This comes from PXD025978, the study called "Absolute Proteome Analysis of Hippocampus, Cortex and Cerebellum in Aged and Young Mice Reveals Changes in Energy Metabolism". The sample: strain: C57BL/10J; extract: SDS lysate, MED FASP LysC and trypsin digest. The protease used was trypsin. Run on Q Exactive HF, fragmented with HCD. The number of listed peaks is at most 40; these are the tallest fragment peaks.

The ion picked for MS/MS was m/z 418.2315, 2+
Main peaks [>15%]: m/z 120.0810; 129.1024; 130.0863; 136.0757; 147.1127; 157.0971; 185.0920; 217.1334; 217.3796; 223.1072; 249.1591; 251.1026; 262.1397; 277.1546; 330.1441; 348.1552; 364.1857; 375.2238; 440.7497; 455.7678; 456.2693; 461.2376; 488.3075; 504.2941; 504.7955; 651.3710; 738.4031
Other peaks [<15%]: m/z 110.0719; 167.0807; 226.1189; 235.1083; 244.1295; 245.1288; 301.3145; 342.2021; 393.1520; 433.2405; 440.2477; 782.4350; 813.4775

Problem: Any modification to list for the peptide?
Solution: No modification to report.

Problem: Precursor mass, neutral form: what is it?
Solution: 834.448 Da, found by subtracting 1.00728 from the m/z and multiplying the difference by 2.

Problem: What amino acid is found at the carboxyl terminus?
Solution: K (lysine).

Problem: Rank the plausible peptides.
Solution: PSYLIDK
Estimated probability: 0.90
Not ruled out: none found

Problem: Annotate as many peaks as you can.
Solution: y1-18 129.1024, y1-17 130.0863, immonium Y 136.0757, y1 147.1127, a2 157.0971, b2-18 167.0807, b2 185.0920, SY-28 internal 223.1072, y2-18 244.1295, YL-28 internal 249.1591, SY internal 251.1026, y2 262.1397, YL internal 277.1546, b3-18 330.1441, LID internal 342.2021, b3 348.1552, SYL internal 364.1857, y3 375.2238, b4 461.2376, y4 488.3075, y5 651.3710, y6 738.4031

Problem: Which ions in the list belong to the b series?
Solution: b2, b3 and b4.

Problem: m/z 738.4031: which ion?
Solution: m/z 738.4031 = y6; the last 6 residues (SYLIDK), charge 1+.

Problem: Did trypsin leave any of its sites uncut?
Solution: None present.